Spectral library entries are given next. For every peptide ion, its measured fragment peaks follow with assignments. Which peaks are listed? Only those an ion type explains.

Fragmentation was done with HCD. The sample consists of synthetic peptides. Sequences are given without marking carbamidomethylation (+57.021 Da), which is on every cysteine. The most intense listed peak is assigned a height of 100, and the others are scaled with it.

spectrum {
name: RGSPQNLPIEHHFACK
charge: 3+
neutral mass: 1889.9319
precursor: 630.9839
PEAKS
110.071 <19> [immonium H]
129.102 <46> [y_1-H2O]
130.085 <11> [y_1-NH3]
147.113 <22> [y_1]
263.638 <12> [b_5 2+]
301.160 <14> [b_3]
307.143 <15> [y_2]
312.147 <13> [b_6-NH3 2+]
320.662 <25> [b_6 2+]
525.247 <12> [y_4]
526.272 <37> [b_5]
569.775 <39> [y_9 2+]
622.303 <18> [b_6-H2O]
625.306 <10> [precursor-NH3 3+]
625.644 <16> [precursor-NH3 3+ 13C]
640.316 <100> [b_6]
662.300 <18> [y_5]
683.852 <11> [b_12 2+]
725.401 <19> [a_7]
753.401 <33> [b_7]
792.905 <13> [b_14 2+]
799.369 <23> [y_6]
928.404 <14> [y_7]
1092.573 <16> [b_10]
1138.544 <58> [y_9]
1229.627 <11> [b_11]
}
Assignment confidence: 0.99

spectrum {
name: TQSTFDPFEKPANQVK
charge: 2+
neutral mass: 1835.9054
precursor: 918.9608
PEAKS
120.081 <7> [immonium F]
130.086 <6> [y_1-NH3]
147.113 <8> [y_1]
189.087 <9> [internal ST]
230.113 <65> [b_2]
299.135 <12> [b_3-H2O]
317.145 <22> [b_3]
374.172 <16> [internal PFE]
400.181 <20> [b_4-H2O]
411.196 <13> [internal PANQ]
418.194 <6> [b_4]
451.184 <13> [internal STFD]
502.266 <12> [internal PFEK]
510.265 <10> [internal PANQV]
579.319 <20> [y_10 2+]
639.350 <8> [y_6-NH3]
656.372 <81> [y_6]
662.278 <9> [b_6-H2O]
663.268 <8> [b_6-NH3]
680.291 <11> [b_6]
784.475 <18> [y_7]
804.411 <10> [y_14 2+]
910.440 <6> [precursor-NH3 2+]
913.502 <10> [y_8]
1140.605 <10> [y_10-NH3]
1157.632 <100> [y_10]
1272.663 <19> [y_11]
1419.727 <10> [y_12]
1607.807 <8> [y_14]
1608.806 <13> [y_14 13C]
}
Assignment confidence: 0.99